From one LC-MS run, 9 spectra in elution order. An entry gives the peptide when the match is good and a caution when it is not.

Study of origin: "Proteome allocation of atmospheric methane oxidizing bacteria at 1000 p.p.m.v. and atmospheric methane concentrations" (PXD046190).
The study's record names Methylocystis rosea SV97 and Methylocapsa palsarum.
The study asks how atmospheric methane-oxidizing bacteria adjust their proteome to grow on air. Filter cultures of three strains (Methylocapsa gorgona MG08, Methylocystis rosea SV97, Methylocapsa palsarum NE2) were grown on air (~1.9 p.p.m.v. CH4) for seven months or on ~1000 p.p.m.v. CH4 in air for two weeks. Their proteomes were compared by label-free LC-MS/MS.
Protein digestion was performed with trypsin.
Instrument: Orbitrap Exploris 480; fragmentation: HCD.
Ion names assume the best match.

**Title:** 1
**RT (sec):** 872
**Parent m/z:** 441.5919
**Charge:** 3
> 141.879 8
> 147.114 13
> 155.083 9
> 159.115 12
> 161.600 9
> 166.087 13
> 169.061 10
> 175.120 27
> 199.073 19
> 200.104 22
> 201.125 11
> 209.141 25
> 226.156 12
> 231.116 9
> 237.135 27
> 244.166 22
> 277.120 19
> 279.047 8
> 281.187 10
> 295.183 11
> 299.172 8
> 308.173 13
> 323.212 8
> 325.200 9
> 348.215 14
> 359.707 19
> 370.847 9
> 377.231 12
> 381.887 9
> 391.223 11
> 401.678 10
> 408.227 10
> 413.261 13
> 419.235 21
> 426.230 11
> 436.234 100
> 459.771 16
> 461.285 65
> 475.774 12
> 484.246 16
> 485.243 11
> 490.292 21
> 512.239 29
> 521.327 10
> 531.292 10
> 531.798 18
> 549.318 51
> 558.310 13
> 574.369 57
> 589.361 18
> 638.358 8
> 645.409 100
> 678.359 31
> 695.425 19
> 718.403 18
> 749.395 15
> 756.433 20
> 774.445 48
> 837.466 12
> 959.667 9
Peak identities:
mz,ion
175.120,y1
200.104,internal AQ
209.141,a2
237.135,b2
299.172,internal VAQ
308.173,b3
436.234,b4
461.285,y3
549.318,b5
574.369,y4
645.409,y5
678.359,b6
749.395,b7
756.433,y6-H2O
774.445,y6
Sequence: HVAQIEALTK(+57.02)R
Probability: 75%
Other possibilities: none found

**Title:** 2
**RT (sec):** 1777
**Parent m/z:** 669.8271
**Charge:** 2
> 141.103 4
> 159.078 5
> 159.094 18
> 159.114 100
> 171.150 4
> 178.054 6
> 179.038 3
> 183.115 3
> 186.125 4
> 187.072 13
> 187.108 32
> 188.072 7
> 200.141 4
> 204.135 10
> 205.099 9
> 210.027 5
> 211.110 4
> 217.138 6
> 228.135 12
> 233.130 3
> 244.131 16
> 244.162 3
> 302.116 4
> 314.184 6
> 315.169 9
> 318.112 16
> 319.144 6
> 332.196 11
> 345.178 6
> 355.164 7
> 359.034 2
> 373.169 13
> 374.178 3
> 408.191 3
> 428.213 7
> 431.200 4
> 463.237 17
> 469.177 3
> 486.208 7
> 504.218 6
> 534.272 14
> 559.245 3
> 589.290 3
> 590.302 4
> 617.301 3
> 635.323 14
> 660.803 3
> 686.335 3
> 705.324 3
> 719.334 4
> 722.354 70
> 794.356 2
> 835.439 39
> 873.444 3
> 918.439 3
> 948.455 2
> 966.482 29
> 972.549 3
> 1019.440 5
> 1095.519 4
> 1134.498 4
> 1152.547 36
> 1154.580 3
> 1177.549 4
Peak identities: no ion series assigned
Sequence: unidentified

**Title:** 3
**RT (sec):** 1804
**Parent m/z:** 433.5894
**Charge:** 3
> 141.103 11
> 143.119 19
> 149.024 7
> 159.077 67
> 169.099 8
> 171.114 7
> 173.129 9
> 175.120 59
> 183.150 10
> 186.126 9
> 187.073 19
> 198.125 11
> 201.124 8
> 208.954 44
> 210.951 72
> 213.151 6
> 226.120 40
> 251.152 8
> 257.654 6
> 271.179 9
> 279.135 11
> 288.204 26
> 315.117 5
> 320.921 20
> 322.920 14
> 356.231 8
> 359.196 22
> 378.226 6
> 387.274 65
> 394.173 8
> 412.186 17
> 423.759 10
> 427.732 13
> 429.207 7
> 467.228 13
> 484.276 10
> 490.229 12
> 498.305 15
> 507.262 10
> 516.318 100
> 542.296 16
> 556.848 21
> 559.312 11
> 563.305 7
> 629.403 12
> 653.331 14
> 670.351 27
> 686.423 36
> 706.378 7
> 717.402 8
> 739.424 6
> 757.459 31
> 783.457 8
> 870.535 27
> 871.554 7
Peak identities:
mz,ion
143.119,internal GL-CO
159.077,a2
171.114,internal GL
175.120,y1
187.073,b2
271.179,y2-NH3
288.204,y2
356.231,internal GK(+57.02)I
387.274,y3
412.186,b4-NH3
429.207,b4
498.305,y4-H2O
516.318,y4
542.296,b5
556.848,y10^2+
629.403,y5
653.331,b7-NH3
670.351,b7
686.423,y6
757.459,y7
Sequence: DAGK(+57.02)IAGLEVLR
Probability: 75%
Other possibilities: none found

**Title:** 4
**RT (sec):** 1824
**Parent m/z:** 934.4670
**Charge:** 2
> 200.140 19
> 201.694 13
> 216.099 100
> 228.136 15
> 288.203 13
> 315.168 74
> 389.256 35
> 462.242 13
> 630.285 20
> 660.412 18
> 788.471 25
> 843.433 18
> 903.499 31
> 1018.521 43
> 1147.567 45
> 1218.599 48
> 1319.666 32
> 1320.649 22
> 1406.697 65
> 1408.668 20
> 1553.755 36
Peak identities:
mz,ion
200.140,internal QV-CO
216.099,b2
228.136,internal QV
288.203,y2
315.168,b3
389.256,y3
462.242,b4
660.412,y6
788.471,y7
903.499,y8
1018.521,y9
1147.567,y10
1218.599,y11
1319.666,y12
1406.697,y13
1553.755,y14
Sequence: SQVFSTAEDN(+0.98)QTAVTIR
Probability: 90%
Other possibilities: none found

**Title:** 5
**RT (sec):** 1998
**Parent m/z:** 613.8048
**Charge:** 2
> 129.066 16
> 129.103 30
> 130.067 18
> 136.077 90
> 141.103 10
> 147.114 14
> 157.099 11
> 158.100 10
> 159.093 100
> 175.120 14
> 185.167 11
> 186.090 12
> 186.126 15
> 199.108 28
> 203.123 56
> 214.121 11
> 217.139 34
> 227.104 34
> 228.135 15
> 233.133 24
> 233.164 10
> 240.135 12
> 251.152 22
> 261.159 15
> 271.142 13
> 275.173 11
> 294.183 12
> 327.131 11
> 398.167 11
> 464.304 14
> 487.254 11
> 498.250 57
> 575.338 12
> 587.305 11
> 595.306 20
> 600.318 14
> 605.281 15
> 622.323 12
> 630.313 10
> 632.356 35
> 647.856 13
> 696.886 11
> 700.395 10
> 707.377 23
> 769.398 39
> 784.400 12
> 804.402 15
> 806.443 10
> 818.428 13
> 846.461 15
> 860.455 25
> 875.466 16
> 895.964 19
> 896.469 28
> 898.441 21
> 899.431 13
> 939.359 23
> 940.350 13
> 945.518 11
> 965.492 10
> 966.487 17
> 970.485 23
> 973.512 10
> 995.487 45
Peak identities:
mz,ion
129.103,y1-H2O
147.114,y1
203.123,a2
294.183,y2
498.250,y9^2+
622.323,y6
769.398,y7
898.441,y8
995.487,y9
Sequence: MVPEFADAAFK isolated at M+1
Probability: 99%
Other possibilities: none found

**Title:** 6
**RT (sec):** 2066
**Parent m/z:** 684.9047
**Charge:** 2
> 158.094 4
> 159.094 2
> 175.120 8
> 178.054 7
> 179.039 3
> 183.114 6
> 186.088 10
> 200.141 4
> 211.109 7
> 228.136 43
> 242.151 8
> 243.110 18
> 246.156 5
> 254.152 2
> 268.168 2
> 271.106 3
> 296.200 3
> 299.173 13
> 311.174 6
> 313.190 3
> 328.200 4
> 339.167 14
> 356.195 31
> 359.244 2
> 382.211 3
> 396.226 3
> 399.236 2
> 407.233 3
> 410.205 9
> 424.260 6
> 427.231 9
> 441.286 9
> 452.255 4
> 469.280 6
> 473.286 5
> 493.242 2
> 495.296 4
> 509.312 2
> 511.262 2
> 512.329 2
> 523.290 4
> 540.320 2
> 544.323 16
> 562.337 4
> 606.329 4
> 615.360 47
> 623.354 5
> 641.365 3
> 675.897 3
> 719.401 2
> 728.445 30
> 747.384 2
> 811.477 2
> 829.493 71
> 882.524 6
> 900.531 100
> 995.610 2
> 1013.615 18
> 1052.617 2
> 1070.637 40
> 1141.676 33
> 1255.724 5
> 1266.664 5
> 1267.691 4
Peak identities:
mz,ion
158.094,y1-NH3
175.120,y1
186.088,internal NA
200.141,a2
211.109,b2-NH3
228.136,b2
242.151,internal IQ
243.110,internal NAG
299.173,b3
313.190,internal AIQ
328.200,a4
339.167,b4-NH3
356.195,b4
399.236,a5
410.205,b5-NH3
427.231,b5
523.290,b6-NH3
540.320,b6
562.337,y10-H2O^2+
675.897,prec-H2O^2+
811.477,y6-H2O
829.493,y6
995.610,y8-H2O
1013.615,y8
1070.637,y9
1141.676,y10
1255.724,y11
Sequence: INAGAIQE(+57.02)VKIR
Probability: 40%
Other possibilities: INAAGIQEVK(+57.02)IR - 20%; INAAGIQE(+57.02)VKIR - 10%

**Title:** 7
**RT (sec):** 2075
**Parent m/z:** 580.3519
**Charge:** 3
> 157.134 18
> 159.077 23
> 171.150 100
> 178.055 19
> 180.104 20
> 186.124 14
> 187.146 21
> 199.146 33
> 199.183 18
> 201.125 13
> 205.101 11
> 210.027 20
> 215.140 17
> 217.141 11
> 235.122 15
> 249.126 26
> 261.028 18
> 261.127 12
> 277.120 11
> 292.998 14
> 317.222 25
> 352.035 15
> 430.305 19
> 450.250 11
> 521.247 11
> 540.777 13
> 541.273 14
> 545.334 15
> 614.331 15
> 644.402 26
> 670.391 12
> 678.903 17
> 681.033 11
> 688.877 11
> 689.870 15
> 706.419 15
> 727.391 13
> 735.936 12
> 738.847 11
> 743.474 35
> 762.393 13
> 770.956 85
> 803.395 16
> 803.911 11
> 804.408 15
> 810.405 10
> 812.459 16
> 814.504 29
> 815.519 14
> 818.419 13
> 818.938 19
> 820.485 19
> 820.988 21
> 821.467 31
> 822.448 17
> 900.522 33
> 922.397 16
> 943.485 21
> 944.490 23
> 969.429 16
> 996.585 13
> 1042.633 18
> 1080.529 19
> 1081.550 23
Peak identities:
mz,ion
171.150,a2
199.146,b2
317.222,y3
430.305,y4
545.334,y5
670.391,y12-NH3^2+
678.903,y12^2+
770.956,y14^2+
812.459,b7
820.485,y15^2+
820.988,y15^2+ M+1
1042.633,y10
Sequence: VVAIEK(+57.02)DVAVIDIGLK
Probability: 45%
Other possibilities: VVAIE(+57.02)KDVAVIDIGLK - 25%; VVAIEKD(+57.02)VAVIDIGLK - 5%

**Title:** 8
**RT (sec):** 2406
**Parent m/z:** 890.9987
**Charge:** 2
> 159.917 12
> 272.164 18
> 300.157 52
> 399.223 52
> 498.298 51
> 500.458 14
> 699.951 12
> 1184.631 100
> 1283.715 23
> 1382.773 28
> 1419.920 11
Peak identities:
mz,ion
272.164,a2
300.157,b2
399.223,b3
498.298,b4
1184.631,y11
1283.715,y12
1382.773,y13
Sequence: IE(+57.02)VVVPDDQLSLAIGR
Probability: 40%
Other possibilities: none found

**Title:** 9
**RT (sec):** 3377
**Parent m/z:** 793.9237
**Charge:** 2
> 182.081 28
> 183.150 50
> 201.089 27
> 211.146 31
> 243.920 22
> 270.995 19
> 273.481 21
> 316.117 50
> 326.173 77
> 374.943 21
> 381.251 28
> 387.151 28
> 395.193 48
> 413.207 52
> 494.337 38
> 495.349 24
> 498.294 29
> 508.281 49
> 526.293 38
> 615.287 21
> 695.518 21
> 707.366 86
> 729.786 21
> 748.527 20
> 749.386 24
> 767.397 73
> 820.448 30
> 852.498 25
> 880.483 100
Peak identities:
mz,ion
182.081,y1
183.150,internal PI-CO
201.089,b2
211.146,internal PI
316.117,b3
326.173,internal PID
381.251,internal PIGL
387.151,b4
413.207,internal PIDS
494.337,internal PIGLI
526.293,internal PIDSL
707.366,y6
749.386,b8-H2O
767.397,b8
820.448,y7
880.483,b9
Sequence: AEDAPIGLIPIDSLY
Probability: 90%
Other possibilities: none found